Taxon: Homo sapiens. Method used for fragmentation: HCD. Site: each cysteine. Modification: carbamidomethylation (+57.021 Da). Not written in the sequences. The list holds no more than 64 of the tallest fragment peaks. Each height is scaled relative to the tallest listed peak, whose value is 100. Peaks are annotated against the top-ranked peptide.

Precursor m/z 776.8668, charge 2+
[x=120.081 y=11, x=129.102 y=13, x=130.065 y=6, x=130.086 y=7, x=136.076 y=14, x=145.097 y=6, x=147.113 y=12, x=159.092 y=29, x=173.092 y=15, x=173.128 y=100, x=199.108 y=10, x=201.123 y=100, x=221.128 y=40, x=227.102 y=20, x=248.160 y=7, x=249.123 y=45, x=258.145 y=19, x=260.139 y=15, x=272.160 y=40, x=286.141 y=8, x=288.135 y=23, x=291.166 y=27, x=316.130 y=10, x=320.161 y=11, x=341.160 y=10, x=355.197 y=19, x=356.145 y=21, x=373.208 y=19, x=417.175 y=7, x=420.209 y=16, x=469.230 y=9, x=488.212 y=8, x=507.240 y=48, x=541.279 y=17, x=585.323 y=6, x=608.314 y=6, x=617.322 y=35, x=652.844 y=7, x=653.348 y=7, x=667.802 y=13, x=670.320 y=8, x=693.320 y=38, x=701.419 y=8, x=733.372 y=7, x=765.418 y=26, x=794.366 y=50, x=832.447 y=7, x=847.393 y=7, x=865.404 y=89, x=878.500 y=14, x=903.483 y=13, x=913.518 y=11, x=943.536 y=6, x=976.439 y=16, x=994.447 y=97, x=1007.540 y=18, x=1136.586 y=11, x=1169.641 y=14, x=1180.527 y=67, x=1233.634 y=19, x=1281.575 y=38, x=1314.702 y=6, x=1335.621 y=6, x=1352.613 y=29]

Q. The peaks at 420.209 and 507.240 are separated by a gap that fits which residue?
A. The separation is 87.031, consistent with serine (S) at residue mass 87.032.

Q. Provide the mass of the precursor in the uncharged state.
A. 1551.719 Da [(m/z − 1.00728) × 2].

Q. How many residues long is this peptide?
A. It has 14 residues.

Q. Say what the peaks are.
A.
147.11 → y1 +K
291.17 → y3 +GS
420.21 → y4 +E
507.24 → y5 +S
693.32 → y6 +W
794.37 → y7 +T
865.40 → y8 +A
994.45 → y9 +E
1180.53 → y10 +W
1281.58 → y11 +T
1352.61 → y12 +A
201.12 → b2 +SL
272.16 → b3 +A
373.21 → b4 +T
129.10 → y1-H2O
130.09 → y1-NH3
847.39 → y8-H2O
976.44 → y9-H2O
667.80 → y12-H2O^2
355.20 → b4-H2O
541.28 → b5-H2O
670.32 → b6-H2O
173.13 → a2
145.10 → internal AT-CO
173.09 → internal AT
260.14 → internal TW-CO
288.14 → internal TW
316.13 → internal WE
417.18 → internal TWE
488.21 → internal ATWE
159.09 → immonium W

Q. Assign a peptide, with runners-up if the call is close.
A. SLATWEATWSEGSK (prob. 0.99)

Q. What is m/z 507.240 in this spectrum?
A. The annotation at m/z 507.240 is y5, which stands for the last 5 residues (SEGSK), charge 1+.